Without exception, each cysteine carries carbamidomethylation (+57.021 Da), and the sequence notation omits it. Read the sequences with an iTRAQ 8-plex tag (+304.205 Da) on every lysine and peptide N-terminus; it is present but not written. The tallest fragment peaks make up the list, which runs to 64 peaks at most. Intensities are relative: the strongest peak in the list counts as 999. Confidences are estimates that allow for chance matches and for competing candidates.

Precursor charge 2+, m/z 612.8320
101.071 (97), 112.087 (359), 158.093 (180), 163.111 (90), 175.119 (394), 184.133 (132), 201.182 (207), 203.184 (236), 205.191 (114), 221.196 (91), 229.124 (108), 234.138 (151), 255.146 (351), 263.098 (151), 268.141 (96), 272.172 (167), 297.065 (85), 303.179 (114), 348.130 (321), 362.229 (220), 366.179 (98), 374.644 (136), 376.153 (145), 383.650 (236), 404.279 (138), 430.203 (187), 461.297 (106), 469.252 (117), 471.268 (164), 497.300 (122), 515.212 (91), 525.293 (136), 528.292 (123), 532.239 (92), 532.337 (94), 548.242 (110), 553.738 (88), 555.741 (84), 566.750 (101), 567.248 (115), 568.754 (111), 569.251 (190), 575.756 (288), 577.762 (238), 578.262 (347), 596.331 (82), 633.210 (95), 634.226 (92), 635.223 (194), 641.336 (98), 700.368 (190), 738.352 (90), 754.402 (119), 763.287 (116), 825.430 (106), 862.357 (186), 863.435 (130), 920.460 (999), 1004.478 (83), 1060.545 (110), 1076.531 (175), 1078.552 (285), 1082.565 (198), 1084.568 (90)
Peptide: GYATGAQPR (very high)
PTMs: only the fixed ones
Matched intensity: 27%
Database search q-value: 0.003
From protein: E3 ubiquitin-protein ligase RBBP6 (RBBP6, A0A452EIG7)
Taxon: Capra hircus
Neutral mass: 1223.649 Da
Stretches of unproven order: none
What each peak is:
101.071 97 imm Q
112.087 359 imm R-NH3
158.093 180 y1-NH3
163.111 90 unassigned
175.119 394 y1
184.133 132 unassigned
201.182 207 unassigned
203.184 236 unassigned
205.191 114 unassigned
221.196 91 unassigned
229.124 108 unassigned
234.138 151 unassigned
255.146 351 y2-NH3
263.098 151 unassigned
268.141 96 unassigned
272.172 167 y2
297.065 85 unassigned
303.179 114 unassigned
348.130 321 unassigned
362.229 220 b1
366.179 98 unassigned
374.644 136 unassigned
376.153 145 unassigned
383.650 236 unassigned
404.279 138 unassigned
430.203 187 unassigned
461.297 106 unassigned
469.252 117 unassigned
471.268 164 y4
497.300 122 a2
515.212 91 unassigned
525.293 136 b2
528.292 123 y5
532.239 92 unassigned
532.337 94 unassigned
548.242 110 unassigned
553.738 88 unassigned
555.741 84 unassigned
566.750 101 unassigned
567.248 115 unassigned
568.754 111 unassigned
569.251 190 unassigned
575.756 288 unassigned
577.762 238 unassigned
578.262 347 unassigned
596.331 82 b3
633.210 95 unassigned
634.226 92 unassigned
635.223 194 unassigned
641.336 98 unassigned
700.368 190 y7
738.352 90 unassigned
754.402 119 b5
763.287 116 unassigned
825.430 106 b6
862.357 186 unassigned
863.435 130 y8
920.460 999 unassigned
1004.478 83 unassigned
1060.545 110 unassigned
1076.531 175 unassigned
1078.552 285 unassigned
1082.565 198 unassigned
1084.568 90 unassigned

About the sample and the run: The sample was taken from Capra hircus. Conditions of this sample: strain: Anhui white goat; material: ovary; itraq mix: prepubertal and pubertal ovaries. The protein sample was treated with trypsin for digestion. Data were collected on Q Exactive HF.